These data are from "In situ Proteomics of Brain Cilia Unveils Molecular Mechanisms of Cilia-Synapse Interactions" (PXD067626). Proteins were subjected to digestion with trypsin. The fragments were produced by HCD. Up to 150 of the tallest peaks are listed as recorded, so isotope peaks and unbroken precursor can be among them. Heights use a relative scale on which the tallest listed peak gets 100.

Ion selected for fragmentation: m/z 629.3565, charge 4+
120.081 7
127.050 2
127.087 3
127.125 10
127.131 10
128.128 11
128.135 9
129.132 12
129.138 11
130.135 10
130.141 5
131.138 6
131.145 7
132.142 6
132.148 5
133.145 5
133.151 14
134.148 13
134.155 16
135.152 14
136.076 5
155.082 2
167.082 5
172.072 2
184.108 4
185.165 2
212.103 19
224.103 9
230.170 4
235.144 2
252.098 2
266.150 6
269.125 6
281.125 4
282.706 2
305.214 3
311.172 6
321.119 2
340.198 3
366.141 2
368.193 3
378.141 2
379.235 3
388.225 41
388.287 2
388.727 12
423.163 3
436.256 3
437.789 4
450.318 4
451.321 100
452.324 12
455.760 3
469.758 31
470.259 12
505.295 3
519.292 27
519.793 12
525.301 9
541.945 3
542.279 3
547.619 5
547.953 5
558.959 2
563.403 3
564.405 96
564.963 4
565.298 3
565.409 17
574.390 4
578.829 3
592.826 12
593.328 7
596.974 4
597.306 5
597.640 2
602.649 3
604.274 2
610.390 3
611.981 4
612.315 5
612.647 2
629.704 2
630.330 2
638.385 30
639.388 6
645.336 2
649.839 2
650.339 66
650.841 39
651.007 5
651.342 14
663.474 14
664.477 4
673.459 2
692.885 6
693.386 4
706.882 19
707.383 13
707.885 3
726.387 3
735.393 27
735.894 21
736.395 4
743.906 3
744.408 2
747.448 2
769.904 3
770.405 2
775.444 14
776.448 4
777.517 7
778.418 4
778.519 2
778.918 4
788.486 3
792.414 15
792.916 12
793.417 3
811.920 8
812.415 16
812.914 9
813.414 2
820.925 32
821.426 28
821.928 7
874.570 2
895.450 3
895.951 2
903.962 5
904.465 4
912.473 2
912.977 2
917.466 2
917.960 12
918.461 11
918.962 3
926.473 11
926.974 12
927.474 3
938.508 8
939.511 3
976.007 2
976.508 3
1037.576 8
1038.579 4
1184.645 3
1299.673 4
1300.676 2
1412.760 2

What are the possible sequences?
[+304.2071]-GYIHYVFDLGNGPNVIK[+304.2071]
Chance of being right: 99%
Competing matches: none

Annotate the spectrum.
120.081 is immonium F, 127.087 is int(GP-28), 127.125 is tag reporter, 127.131 is tag reporter, 128.128 is tag reporter, 128.135 is tag reporter, 129.132 is tag reporter, 129.138 is tag reporter, 130.135 is tag reporter, 130.141 is tag reporter, 131.138 is tag reporter, 131.145 is tag reporter, 132.142 is tag reporter, 132.148 is tag reporter, 133.145 is tag reporter, 133.151 is tag reporter, 134.148 is tag reporter, 134.155 is tag reporter, 135.152 is tag reporter, 136.076 is immonium Y, 155.082 is int(GP), 172.072 is int(GN), 184.108 is int(PN-28), 212.103 is int(PN), 269.125 is int(NGP), 282.706 is y2^2+, 305.214 is tag ion, 311.172 is int(PNV), 368.193 is int(GPNV), 388.225 is b4^2+, 388.727 is b4^2+ M+1, 437.789 is y5^2+, 451.321 is y1, 452.324 is y1 M+1, 469.758 is b5^2+, 470.259 is b5^2+ M+1, 519.292 is b6^2+, 519.793 is b6^2+ M+1, 525.301 is b2, 564.405 is y2, 565.409 is y2 M+1, 592.826 is b7^2+, 593.328 is b7^2+ M+1, 610.390 is a3, 638.385 is b3, 639.388 is b3 M+1, 650.339 is b8^2+, 650.841 is b8^2+ M+1, 651.342 is b8^2+ M+2, 663.474 is y3, 664.477 is y3 M+1, 706.882 is b9^2+, 707.383 is b9^2+ M+1, 707.885 is b9^2+ M+2, 726.387 is b10-18^2+, 735.393 is b10^2+, 735.894 is b10^2+ M+1, 736.395 is b10^2+ M+2, 747.448 is a4, 775.444 is b4, 776.448 is b4 M+1, 777.517 is y4, 778.519 is y4 M+1, 792.414 is b11^2+, 792.916 is b11^2+ M+1, 793.417 is b11^2+ M+2, 811.920 is b12-18^2+, 812.415 is b12-17^2+, 812.914 is b12-17^2+ M+1, 813.414 is b12-17^2+ M+2, 820.925 is b12^2+, 821.426 is b12^2+ M+1, 821.928 is b12^2+ M+2, 874.570 is y5, 917.466 is b14-18^2+, 917.960 is b14-17^2+, 918.461 is b14-17^2+ M+1, 918.962 is b14-17^2+ M+2, 926.473 is b14^2+, 926.974 is b14^2+ M+1, 927.474 is b14^2+ M+2, 938.508 is b5, 939.511 is b5 M+1, 976.007 is b15^2+, 976.508 is b15^2+ M+1, 1037.576 is b6, 1038.579 is b6 M+1, 1184.645 is b7, 1299.673 is b8, 1300.676 is b8 M+1, 1412.760 is b9

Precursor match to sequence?
The error is +1.6 ppm, given a calculated m/z of 629.3555.